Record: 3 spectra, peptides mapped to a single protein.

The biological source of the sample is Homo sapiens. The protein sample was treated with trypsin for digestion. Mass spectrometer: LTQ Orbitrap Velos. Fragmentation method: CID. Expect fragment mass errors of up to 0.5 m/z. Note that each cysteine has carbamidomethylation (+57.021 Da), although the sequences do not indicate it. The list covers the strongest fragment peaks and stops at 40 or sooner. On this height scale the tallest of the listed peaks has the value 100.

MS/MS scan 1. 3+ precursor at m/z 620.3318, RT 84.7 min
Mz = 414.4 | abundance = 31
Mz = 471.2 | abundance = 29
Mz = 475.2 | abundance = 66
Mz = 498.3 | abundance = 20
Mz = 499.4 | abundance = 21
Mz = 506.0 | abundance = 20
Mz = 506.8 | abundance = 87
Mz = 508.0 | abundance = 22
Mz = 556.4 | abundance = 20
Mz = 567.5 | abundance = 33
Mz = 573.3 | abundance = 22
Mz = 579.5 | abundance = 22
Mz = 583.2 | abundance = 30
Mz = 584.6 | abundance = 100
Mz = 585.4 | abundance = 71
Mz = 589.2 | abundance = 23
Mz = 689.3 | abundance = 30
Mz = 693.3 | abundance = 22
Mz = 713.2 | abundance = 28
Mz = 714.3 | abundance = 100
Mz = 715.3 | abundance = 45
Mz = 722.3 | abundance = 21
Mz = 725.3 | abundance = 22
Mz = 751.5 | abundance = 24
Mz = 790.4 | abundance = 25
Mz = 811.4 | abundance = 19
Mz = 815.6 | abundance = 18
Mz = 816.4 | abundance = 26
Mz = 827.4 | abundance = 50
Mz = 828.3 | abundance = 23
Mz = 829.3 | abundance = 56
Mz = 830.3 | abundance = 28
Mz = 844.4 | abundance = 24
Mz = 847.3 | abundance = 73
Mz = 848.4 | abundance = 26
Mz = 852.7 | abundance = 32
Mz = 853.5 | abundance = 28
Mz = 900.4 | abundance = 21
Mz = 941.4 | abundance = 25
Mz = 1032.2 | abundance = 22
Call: R(+10.01)VYATILNAGTNTDGFK(+8.01)
Probability: 99%
Peaks accounted for:
Mz = 414.4 | abundance = 31 | id = b7++
Mz = 471.2 | abundance = 29 | id = b8++
Mz = 475.2 | abundance = 66 | id = ?
Mz = 498.3 | abundance = 20 | id = ?
Mz = 499.4 | abundance = 21 | id = ?
Mz = 506.0 | abundance = 20 | id = ?
Mz = 506.8 | abundance = 87 | id = b9++
Mz = 508.0 | abundance = 22 | id = ?
Mz = 556.4 | abundance = 20 | id = ?
Mz = 567.5 | abundance = 33 | id = ?
Mz = 573.3 | abundance = 22 | id = y11++
Mz = 579.5 | abundance = 22 | id = ?
Mz = 583.2 | abundance = 30 | id = b5-H2O
Mz = 584.6 | abundance = 100 | id = ?
Mz = 585.4 | abundance = 71 | id = ?
Mz = 589.2 | abundance = 23 | id = ?
Mz = 689.3 | abundance = 30 | id = y6
Mz = 693.3 | abundance = 22 | id = b13++
Mz = 713.2 | abundance = 28 | id = ?
Mz = 714.3 | abundance = 100 | id = b6
Mz = 715.3 | abundance = 45 | id = b6 isotope
Mz = 722.3 | abundance = 21 | id = ?
Mz = 725.3 | abundance = 22 | id = ?
Mz = 751.5 | abundance = 24 | id = ?
Mz = 790.4 | abundance = 25 | id = y7
Mz = 811.4 | abundance = 19 | id = ?
Mz = 815.6 | abundance = 18 | id = ?
Mz = 816.4 | abundance = 26 | id = ?
Mz = 827.4 | abundance = 50 | id = b7
Mz = 828.3 | abundance = 23 | id = b7 isotope
Mz = 829.3 | abundance = 56 | id = ?
Mz = 830.3 | abundance = 28 | id = ?
Mz = 844.4 | abundance = 24 | id = ?
Mz = 847.3 | abundance = 73 | id = y8
Mz = 848.4 | abundance = 26 | id = y8 isotope
Mz = 852.7 | abundance = 32 | id = b16++
Mz = 853.5 | abundance = 28 | id = ?
Mz = 900.4 | abundance = 21 | id = y9-H2O
Mz = 941.4 | abundance = 25 | id = b8
Mz = 1032.2 | abundance = 22 | id = ?

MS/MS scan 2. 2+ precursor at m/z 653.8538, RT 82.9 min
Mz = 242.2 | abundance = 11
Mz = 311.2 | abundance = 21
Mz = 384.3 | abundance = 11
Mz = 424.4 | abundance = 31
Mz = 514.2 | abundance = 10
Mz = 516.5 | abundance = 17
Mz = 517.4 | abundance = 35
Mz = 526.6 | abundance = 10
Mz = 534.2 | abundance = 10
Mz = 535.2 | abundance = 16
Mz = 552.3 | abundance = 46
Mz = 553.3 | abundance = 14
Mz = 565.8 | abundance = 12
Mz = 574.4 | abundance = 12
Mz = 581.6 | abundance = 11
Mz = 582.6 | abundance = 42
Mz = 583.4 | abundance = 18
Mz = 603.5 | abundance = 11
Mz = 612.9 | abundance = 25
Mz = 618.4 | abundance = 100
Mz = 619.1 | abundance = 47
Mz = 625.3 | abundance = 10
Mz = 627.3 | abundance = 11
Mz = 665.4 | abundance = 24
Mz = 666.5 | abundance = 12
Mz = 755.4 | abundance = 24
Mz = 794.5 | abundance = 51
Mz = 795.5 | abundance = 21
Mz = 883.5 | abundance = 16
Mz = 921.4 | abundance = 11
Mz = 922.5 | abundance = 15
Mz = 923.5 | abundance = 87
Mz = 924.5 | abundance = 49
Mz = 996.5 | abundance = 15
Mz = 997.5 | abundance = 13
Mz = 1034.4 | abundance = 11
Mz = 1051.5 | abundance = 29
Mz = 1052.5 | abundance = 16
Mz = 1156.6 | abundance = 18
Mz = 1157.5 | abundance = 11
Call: AALQEELQLCK(+4.03)
Probability: 99%
Peaks accounted for:
Mz = 242.2 | abundance = 11 | id = ?
Mz = 311.2 | abundance = 21 | id = y2
Mz = 384.3 | abundance = 11 | id = b4
Mz = 424.4 | abundance = 31 | id = y3
Mz = 514.2 | abundance = 10 | id = ?
Mz = 516.5 | abundance = 17 | id = ?
Mz = 517.4 | abundance = 35 | id = y8-H2O++
Mz = 526.6 | abundance = 10 | id = ?
Mz = 534.2 | abundance = 10 | id = y4-H2O
Mz = 535.2 | abundance = 16 | id = y4-NH3
Mz = 552.3 | abundance = 46 | id = y4
Mz = 553.3 | abundance = 14 | id = y4 isotope
Mz = 565.8 | abundance = 12 | id = ?
Mz = 574.4 | abundance = 12 | id = ?
Mz = 581.6 | abundance = 11 | id = ?
Mz = 582.6 | abundance = 42 | id = y9++
Mz = 583.4 | abundance = 18 | id = ?
Mz = 603.5 | abundance = 11 | id = ?
Mz = 612.9 | abundance = 25 | id = ?
Mz = 618.4 | abundance = 100 | id = y10++
Mz = 619.1 | abundance = 47 | id = ?
Mz = 625.3 | abundance = 10 | id = b6-NH3
Mz = 627.3 | abundance = 11 | id = ?
Mz = 665.4 | abundance = 24 | id = y5
Mz = 666.5 | abundance = 12 | id = y5 isotope
Mz = 755.4 | abundance = 24 | id = b7
Mz = 794.5 | abundance = 51 | id = y6
Mz = 795.5 | abundance = 21 | id = y6 isotope
Mz = 883.5 | abundance = 16 | id = b8
Mz = 921.4 | abundance = 11 | id = ?
Mz = 922.5 | abundance = 15 | id = ?
Mz = 923.5 | abundance = 87 | id = y7
Mz = 924.5 | abundance = 49 | id = y7 isotope
Mz = 996.5 | abundance = 15 | id = b9
Mz = 997.5 | abundance = 13 | id = ?
Mz = 1034.4 | abundance = 11 | id = ?
Mz = 1051.5 | abundance = 29 | id = y8
Mz = 1052.5 | abundance = 16 | id = y8 isotope
Mz = 1156.6 | abundance = 18 | id = b10
Mz = 1157.5 | abundance = 11 | id = b10 isotope

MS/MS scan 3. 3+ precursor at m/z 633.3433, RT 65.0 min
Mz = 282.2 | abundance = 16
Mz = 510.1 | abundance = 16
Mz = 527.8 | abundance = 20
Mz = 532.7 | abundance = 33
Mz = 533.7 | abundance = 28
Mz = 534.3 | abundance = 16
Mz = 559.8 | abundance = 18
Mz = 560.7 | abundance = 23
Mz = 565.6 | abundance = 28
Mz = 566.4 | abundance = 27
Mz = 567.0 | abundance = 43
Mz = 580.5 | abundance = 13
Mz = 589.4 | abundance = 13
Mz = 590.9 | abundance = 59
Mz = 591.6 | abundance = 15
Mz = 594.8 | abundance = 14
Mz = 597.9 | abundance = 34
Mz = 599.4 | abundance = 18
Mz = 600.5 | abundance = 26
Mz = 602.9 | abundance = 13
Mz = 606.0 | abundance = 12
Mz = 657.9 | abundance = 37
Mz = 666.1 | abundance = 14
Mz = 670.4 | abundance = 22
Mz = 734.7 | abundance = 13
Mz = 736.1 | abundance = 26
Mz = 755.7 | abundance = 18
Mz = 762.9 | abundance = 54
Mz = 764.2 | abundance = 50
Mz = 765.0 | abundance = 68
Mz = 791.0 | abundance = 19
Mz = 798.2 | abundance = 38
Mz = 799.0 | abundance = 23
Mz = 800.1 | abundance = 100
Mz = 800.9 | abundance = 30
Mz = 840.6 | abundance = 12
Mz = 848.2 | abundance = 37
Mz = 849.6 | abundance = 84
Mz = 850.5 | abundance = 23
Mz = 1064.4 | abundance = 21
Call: VTVAGGVHISGLHTESAPR(+10.01)
Probability: 99%
Peaks accounted for:
Mz = 282.2 | abundance = 16 | id = y2
Mz = 510.1 | abundance = 16 | id = y15+++ or b16-H2O+++
Mz = 527.8 | abundance = 20 | id = ?
Mz = 532.7 | abundance = 33 | id = y10++
Mz = 533.7 | abundance = 28 | id = ?
Mz = 534.3 | abundance = 16 | id = ?
Mz = 559.8 | abundance = 18 | id = ?
Mz = 560.7 | abundance = 23 | id = ?
Mz = 565.6 | abundance = 28 | id = ?
Mz = 566.4 | abundance = 27 | id = ?
Mz = 567.0 | abundance = 43 | id = y17+++
Mz = 580.5 | abundance = 13 | id = y11-H2O++
Mz = 589.4 | abundance = 13 | id = y11++
Mz = 590.9 | abundance = 59 | id = ?
Mz = 591.6 | abundance = 15 | id = ?
Mz = 594.8 | abundance = 14 | id = ?
Mz = 597.9 | abundance = 34 | id = ?
Mz = 599.4 | abundance = 18 | id = ?
Mz = 600.5 | abundance = 26 | id = y18+++
Mz = 602.9 | abundance = 13 | id = ?
Mz = 606.0 | abundance = 12 | id = b13-H2O++
Mz = 657.9 | abundance = 37 | id = y12++
Mz = 666.1 | abundance = 14 | id = ?
Mz = 670.4 | abundance = 22 | id = y6
Mz = 734.7 | abundance = 13 | id = ?
Mz = 736.1 | abundance = 26 | id = y14++
Mz = 755.7 | abundance = 18 | id = ?
Mz = 762.9 | abundance = 54 | id = ?
Mz = 764.2 | abundance = 50 | id = y15++
Mz = 765.0 | abundance = 68 | id = ?
Mz = 791.0 | abundance = 19 | id = y16-H2O++
Mz = 798.2 | abundance = 38 | id = ?
Mz = 799.0 | abundance = 23 | id = ?
Mz = 800.1 | abundance = 100 | id = y16++
Mz = 800.9 | abundance = 30 | id = ?
Mz = 840.6 | abundance = 12 | id = y17-H2O++
Mz = 848.2 | abundance = 37 | id = ?
Mz = 849.6 | abundance = 84 | id = y17++
Mz = 850.5 | abundance = 23 | id = ?
Mz = 1064.4 | abundance = 21 | id = y10

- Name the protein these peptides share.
  Fatty acid synthase (FASN, P49327).